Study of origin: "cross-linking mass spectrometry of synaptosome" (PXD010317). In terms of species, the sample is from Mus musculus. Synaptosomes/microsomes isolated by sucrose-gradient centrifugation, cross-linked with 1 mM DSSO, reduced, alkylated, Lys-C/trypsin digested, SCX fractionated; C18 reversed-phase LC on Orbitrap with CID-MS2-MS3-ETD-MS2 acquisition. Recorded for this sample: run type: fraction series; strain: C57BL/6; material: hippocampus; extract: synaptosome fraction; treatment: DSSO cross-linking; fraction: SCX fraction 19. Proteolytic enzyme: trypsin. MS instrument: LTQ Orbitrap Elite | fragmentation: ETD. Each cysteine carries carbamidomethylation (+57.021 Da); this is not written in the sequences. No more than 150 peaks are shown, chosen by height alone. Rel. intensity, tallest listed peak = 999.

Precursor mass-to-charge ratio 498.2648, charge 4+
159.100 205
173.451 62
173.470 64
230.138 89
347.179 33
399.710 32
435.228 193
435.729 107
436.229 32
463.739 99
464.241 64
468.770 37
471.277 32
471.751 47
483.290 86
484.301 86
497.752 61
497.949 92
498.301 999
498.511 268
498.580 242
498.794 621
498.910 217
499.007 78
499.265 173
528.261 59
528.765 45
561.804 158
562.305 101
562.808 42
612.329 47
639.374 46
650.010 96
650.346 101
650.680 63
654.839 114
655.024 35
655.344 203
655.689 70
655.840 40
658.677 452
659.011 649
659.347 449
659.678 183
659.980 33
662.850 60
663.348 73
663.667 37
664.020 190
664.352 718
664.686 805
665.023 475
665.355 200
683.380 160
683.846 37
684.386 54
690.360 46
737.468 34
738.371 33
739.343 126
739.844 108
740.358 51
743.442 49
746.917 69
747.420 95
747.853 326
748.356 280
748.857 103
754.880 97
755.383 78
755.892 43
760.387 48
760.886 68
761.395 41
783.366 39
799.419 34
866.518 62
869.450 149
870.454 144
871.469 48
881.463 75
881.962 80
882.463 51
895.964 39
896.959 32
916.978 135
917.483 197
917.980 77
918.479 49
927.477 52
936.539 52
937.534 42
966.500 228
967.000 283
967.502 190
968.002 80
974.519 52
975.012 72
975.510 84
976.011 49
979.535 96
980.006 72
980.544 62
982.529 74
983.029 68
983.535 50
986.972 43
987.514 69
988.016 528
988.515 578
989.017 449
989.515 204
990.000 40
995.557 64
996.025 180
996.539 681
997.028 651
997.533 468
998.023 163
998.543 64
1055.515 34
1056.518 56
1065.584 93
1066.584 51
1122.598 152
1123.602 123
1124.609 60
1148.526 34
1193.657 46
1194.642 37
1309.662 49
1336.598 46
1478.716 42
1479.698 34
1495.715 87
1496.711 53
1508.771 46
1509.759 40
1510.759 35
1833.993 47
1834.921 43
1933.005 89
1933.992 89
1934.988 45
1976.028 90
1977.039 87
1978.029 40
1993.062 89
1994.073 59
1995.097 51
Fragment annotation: z1 +R (159.100); z2 +A (230.138); z4 +RP (483.290); z5 +E (612.329); z6++ +W (399.710); z7 +A (869.450); z7++ (435.228); z8++ +G (463.739); z9 +E (1055.515); z9++ (528.261); z14++ (760.387); c8 (683.380); c10 +RP (936.539); c10++ (468.770); c11 +E (1065.584); c12 +G (1122.598); c12++ (561.804); c13 +A (1193.657); c14++ +W (690.360); c15 +E (1508.771); c15++ (754.880); c17++ +RP (881.463); c18++ +A (916.978); z4+H (484.301); z6+H (799.419); z7+H (870.454); z8+H (927.477); z9+H (1056.518); c5-H (471.277); parent+++ (664.020); z7++ isotope (435.729); z7++ 2nd isotope (436.229); z8++ isotope (464.241); z9++ isotope (528.765); c12++ isotope (562.305); c12++ 2nd isotope (562.808); c8 isotope (684.386); c15++ isotope (755.383); z14++ isotope (760.886); c17++ isotope (881.962); c17++ 2nd isotope (882.463); c18++ isotope (917.483); c18++ 2nd isotope (917.980); c18++ 3rd isotope (918.479); c11 isotope (1066.584); c12 isotope (1123.602); c12 2nd isotope (1124.609)
Likeliest peptide: ALQAAGPGRPEGAWERPAR (secure, 99%)
Molecular formula: C86H136N30O25; Theoretical neutral mass: 1989.0293 Da; Mass error: +0.4 ppm; Backbone bonds with an ion: 10 of 18; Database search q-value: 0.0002; From protein: Uncharacterized protein C2orf72 homolog (Q9CYS6); Residues: 194-212; Taxon: Mus musculus; Observed mass: 1989.030 Da